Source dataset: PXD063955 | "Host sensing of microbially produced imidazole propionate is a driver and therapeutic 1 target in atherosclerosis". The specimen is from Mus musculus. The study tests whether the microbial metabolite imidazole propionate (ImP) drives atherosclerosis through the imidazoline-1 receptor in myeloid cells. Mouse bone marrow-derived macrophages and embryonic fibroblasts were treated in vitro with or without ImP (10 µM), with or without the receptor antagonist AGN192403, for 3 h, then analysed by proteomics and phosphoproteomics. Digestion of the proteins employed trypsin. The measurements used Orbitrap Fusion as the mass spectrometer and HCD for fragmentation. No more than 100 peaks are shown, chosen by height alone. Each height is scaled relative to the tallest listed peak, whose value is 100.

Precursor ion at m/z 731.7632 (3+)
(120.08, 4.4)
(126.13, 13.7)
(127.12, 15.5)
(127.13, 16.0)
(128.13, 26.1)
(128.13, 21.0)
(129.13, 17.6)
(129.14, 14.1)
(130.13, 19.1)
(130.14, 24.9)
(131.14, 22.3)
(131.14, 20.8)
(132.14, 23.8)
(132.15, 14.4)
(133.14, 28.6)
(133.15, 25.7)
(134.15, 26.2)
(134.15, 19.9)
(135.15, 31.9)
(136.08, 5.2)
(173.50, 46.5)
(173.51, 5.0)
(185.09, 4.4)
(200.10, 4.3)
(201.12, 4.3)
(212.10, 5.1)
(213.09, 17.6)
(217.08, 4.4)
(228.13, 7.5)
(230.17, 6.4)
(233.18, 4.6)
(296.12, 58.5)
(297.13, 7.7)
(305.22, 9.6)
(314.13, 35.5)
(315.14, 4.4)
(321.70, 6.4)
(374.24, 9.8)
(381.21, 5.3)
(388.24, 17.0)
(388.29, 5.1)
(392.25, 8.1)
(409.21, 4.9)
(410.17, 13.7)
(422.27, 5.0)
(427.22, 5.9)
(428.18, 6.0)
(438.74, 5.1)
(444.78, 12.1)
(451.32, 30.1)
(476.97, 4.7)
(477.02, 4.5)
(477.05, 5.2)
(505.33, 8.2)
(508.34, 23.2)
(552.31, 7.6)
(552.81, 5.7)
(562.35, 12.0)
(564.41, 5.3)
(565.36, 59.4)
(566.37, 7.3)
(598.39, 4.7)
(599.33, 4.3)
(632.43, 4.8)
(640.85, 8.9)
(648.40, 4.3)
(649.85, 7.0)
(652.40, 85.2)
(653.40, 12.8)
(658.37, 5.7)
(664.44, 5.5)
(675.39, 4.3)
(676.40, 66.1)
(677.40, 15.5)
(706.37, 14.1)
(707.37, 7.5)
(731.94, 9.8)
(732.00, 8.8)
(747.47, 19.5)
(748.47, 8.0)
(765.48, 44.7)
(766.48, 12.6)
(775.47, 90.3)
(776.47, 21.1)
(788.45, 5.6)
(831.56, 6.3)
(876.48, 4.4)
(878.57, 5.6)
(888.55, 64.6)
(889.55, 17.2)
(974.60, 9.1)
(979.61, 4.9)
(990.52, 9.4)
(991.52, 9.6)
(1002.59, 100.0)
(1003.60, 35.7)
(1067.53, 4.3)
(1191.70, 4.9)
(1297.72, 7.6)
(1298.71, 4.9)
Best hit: (+304.21)-SLGNVINPDTIISGGK(+304.21), probability 99%
Modified residues: a TMTpro tag on the N-terminus and a TMTpro tag on K16 | Monoisotopic mass: 2192.2662 Da | Precursor error: +0.7 ppm | Explained intensity: 81% | Bond coverage: 14 of 15 | Protein match: Isoleucine--tRNA ligase, mitochondrial (Iars2, Q8BIJ6) | Residues: 668-683 | Taxon: Mus musculus | Precursor neutral mass: 2192.268 Da | Order not shown by the fragments: P8-D9
Peak labels:
mz,ion
126.13,reporter ion
127.12,reporter ion
127.13,reporter ion
128.13,reporter ion
128.13,reporter ion
129.13,reporter ion
129.14,reporter ion
130.13,reporter ion
130.14,reporter ion
131.14,reporter ion
131.14,reporter ion
132.14,reporter ion
132.15,reporter ion
133.14,reporter ion
133.15,reporter ion
134.15,reporter ion
134.15,reporter ion
135.15,reporter ion
185.09,int(PD-CO)
201.12,int(IS)
212.10,int(NP)
213.09,int(PD)
217.08,int(DT)
228.13,int(IN)
296.12,int(PDT-H2O)
297.13,int(PDT-H2O)+i
305.22,intact tag
314.13,int(PDT)
315.14,int(PDT)+i
374.24,y5-H2O²⁺
392.25,b1
427.22,int(PDTI)
428.18,int(NPDT)
451.32,y1
505.33,b2
508.34,y2
562.35,b3
565.36,y3
566.37,y3+i
648.40,a4
652.40,y4
653.40,y4+i
676.40,b4
677.40,b4+i
747.47,y5-H2O
748.47,y5-H2O+i
765.48,y5
766.48,y5+i
775.47,b5
776.47,b5+i
878.57,y6
888.55,b6
889.55,b6+i
974.60,a7
979.61,y7
1002.59,b7
1003.60,b7+i
1191.70,y9
1297.72,b10-H2O